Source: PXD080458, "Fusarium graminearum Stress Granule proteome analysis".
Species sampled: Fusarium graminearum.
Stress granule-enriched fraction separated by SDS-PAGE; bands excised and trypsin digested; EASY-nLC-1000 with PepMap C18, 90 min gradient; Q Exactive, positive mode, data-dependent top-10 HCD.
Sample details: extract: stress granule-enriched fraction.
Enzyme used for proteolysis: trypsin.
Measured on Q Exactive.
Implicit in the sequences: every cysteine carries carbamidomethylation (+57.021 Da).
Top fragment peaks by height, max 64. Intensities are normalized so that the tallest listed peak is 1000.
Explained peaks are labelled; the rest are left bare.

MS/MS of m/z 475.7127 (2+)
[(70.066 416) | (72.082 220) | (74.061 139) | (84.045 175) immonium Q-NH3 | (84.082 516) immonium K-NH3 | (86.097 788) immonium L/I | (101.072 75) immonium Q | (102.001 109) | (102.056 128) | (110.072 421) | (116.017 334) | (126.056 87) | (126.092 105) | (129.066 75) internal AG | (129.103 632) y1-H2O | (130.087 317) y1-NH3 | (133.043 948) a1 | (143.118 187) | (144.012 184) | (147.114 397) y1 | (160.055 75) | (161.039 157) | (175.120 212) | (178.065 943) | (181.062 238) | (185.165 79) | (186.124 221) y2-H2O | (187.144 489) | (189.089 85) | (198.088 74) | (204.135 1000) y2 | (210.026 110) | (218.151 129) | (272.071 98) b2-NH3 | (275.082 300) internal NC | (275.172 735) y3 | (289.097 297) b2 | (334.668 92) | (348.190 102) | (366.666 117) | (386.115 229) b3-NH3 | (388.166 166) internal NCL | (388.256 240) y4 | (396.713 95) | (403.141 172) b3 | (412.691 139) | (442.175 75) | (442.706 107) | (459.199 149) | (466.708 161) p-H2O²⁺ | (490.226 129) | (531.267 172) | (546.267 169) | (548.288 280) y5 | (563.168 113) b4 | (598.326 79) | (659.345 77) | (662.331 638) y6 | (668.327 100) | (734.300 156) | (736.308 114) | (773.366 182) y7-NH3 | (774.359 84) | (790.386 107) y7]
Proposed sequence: CQNCLAGK
Match confidence: high, 99%
Modifications: only the fixed ones | Chemical formula: C36H63N13O13S2 | Calculated mass: 949.4110 Da | Precursor error: -0.1 ppm | Explained intensity: 56% | Bonds covered: 7 of 7 | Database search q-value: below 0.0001 | Protein match: L-arabinitol 4-dehydrogenase (FUG_LOCUS170333, A0A4E9EC84) | Species: Gibberella zeae